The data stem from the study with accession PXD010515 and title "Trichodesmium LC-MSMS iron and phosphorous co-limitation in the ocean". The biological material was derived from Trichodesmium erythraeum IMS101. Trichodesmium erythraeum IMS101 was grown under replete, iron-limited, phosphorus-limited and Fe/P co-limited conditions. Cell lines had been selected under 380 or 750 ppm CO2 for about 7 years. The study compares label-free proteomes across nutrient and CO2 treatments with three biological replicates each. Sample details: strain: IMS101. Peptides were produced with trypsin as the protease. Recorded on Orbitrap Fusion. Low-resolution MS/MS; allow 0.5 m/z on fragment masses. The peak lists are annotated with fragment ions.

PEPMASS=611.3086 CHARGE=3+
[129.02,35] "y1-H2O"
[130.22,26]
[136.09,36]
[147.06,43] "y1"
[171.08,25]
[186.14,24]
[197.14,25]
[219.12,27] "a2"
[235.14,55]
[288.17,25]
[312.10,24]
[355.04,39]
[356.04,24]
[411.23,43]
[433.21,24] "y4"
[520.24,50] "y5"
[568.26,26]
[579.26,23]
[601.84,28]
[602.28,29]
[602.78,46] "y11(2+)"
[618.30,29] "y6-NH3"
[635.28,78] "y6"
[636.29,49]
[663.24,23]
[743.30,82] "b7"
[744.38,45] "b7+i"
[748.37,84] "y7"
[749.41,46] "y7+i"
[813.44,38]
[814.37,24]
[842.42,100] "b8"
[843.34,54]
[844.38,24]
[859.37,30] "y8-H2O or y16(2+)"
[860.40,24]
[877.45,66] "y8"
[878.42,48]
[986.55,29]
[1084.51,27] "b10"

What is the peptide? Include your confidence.
* DMGKPVDVLEIDSNATK 0.99

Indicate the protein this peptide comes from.
Phosphoribulokinase/uridine kinase (Tery_1845, Q114H3), residues 231 to 247.

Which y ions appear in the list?
y1, y4, y5, y6, y7, y8 and y11.